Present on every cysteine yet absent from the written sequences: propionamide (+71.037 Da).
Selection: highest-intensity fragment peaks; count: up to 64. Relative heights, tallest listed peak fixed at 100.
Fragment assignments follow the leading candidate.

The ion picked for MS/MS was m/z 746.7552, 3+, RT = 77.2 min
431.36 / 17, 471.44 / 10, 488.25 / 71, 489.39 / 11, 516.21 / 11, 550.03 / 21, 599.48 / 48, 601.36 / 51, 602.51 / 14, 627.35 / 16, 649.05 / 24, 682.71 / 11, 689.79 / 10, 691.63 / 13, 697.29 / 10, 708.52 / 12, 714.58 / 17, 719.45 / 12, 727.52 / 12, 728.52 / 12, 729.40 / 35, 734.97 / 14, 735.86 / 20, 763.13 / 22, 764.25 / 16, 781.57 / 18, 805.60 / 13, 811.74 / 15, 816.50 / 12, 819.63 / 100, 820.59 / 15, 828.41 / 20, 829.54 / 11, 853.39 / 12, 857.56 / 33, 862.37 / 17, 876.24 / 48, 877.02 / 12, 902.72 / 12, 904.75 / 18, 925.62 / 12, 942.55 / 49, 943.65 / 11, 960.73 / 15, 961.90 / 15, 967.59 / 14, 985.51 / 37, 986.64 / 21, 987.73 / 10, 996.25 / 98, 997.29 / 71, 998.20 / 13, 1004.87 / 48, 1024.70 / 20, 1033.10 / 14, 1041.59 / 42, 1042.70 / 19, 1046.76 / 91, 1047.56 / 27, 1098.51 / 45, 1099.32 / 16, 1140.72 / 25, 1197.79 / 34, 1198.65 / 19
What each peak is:
- 431.36: y4
- 488.25: y5
- 489.39: y5 M+1
- 516.21: b5
- 550.03: b10++
- 599.48: b11++
- 601.36: y6
- 602.51: y6 M+1
- 627.35: y12++
- 649.05: b12++
- 691.63: y13++
- 714.58: y7
- 763.13: b14++
- 819.63: b15++
- 828.41: y8
- 829.54: y8 M+1
- 857.56: b8
- 876.24: b16++
- 904.75: b17++
- 942.55: y9
- 943.65: y9 M+1
- 985.51: b9
- 986.64: b9 M+1
- 1004.87: y19++
- 1041.59: y10
- 1042.70: y10 M+1
- 1046.76: b20++
- 1098.51: b10
- 1099.32: b10 M+1
- 1140.72: y11
- 1197.79: b11
- 1198.65: b11 M+1
What it could be:
1. VMADVDLLQIVVNNLIGNAVK, probability 99%
PTMs: none | Matched intensity: 63% | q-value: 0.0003 | Neutral mass: 2237.244 Da | Order not shown by the fragments: V1-M2, A3-V5, D6-L8, N18-V20

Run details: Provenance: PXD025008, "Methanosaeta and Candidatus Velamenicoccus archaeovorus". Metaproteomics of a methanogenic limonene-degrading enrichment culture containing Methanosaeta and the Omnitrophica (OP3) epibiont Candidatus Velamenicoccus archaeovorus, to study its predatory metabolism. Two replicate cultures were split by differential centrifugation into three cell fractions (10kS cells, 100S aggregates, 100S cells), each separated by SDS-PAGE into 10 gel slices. Recorded for this sample: run type: fraction series; organism: Methanosaeta and Candidatus Velamenicoccus archaeovorus (enrichment culture); material: cells; medium: methanogenic medium with limonene as carbon source; fraction: gel slice 10. Proteins were proteolysed with trypsin. The peptide ions were fragmented by CID; the mass spectrometer was LTQ Orbitrap Velos. Low-resolution MS/MS; allow 0.5 m/z on fragment masses.